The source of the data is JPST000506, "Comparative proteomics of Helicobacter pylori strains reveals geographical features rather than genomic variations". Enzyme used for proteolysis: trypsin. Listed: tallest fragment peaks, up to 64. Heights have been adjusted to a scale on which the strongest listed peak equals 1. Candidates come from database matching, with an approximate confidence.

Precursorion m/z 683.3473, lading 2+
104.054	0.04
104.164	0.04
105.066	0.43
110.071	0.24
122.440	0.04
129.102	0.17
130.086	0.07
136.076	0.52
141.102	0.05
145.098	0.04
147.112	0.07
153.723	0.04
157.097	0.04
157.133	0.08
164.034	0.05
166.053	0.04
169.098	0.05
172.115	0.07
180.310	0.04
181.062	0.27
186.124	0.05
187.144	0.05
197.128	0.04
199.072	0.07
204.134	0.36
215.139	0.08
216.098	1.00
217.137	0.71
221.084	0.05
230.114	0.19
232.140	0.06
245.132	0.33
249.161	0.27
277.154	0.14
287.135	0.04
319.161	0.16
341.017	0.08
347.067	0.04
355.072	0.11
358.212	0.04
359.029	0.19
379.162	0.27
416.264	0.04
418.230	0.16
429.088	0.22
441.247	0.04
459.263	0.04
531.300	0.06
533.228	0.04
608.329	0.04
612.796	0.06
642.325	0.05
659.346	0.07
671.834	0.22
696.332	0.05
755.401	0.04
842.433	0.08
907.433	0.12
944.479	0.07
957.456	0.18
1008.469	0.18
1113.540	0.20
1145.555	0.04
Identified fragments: [(232.140, "y2 +GR"), (416.264, "y4 +AI"), (659.346, "y6 +QD"), (907.433, "y8 +TM[+15.9949]"), (1008.469, "y9 +T"), (245.132, "b2 +MI"), (358.212, "b3 +I"), (459.263, "b4 +T"), (642.325, "y6-17"), (944.479, "y9-64"), (441.247, "b4-18"), (217.137, "a2"), (104.054, "M immonium")]
Candidates, best first:
* MIITTM[+15.9949]QDAIGR: 65%
* MILTTM[+15.9949]QDAIGR: 35%
The sequence fits with Ile and with Leu.